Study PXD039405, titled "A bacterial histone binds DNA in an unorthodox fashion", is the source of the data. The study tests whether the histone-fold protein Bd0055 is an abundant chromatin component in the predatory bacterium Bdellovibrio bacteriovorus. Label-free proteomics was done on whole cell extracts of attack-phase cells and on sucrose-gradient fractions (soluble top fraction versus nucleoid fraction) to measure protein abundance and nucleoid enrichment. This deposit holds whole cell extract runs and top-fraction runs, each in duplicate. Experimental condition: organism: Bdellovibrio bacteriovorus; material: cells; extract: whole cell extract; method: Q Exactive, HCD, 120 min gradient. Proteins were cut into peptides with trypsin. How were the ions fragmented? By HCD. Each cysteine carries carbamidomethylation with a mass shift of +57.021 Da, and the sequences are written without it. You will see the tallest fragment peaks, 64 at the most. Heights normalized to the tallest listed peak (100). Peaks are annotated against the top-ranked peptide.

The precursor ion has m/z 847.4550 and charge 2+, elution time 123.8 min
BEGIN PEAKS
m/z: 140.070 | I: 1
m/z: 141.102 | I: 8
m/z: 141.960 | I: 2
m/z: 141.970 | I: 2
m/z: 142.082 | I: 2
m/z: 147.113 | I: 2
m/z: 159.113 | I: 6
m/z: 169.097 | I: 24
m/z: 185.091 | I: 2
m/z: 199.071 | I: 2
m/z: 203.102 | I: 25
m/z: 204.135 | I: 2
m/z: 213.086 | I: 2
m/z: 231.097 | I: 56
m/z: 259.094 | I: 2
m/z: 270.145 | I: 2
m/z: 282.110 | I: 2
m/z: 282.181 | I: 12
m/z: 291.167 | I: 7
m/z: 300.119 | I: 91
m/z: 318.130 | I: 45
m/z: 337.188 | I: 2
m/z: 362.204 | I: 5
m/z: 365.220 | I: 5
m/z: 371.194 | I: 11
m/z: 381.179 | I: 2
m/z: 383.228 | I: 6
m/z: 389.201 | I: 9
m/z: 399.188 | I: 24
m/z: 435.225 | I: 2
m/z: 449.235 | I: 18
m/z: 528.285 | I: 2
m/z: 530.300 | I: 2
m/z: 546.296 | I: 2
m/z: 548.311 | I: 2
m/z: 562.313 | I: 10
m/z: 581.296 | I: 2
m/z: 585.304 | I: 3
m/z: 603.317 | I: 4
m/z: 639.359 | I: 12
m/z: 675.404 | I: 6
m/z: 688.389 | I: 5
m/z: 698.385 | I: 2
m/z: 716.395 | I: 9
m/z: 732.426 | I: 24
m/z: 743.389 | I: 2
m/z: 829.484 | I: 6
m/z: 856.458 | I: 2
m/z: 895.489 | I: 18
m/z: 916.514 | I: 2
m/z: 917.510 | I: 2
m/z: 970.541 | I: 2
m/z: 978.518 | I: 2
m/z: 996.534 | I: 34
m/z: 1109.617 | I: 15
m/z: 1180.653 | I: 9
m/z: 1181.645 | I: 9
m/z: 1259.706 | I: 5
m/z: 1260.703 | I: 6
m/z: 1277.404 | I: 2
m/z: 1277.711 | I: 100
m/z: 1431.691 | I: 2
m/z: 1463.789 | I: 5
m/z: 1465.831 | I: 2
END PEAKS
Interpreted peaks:
147.113  y1
204.135  y2
291.167  y3
362.204  y4
449.235  y5
675.404  y7
732.426  y8
895.489  y9
996.534  y10
1109.617  y11
1180.653  y12
1277.711  y13
639.359  y13(2+)
231.097  b2
318.130  b3
978.518  y10-H2O
1259.706  y13-H2O
213.086  b2-H2O
300.119  b3-H2O
399.188  b4-H2O
203.102  a2
141.102  internal-PA-CO
169.097  internal-PA
282.181  internal-PAI
383.228  internal-PAIT
435.225  internal-ITYG
546.296  internal-PAITY
603.317  internal-PAITYG
1260.703  y13-H2O+i
Candidates:
* TESVPAITYGLLSASGK (0.99)
Modified residues: none
Molecular formula: C75H124N18O26
Precursor mass error: +1.2 ppm
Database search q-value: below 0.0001
Taxon: Bdellovibrio bacteriovorus
Precursor neutral mass: 1692.895 Da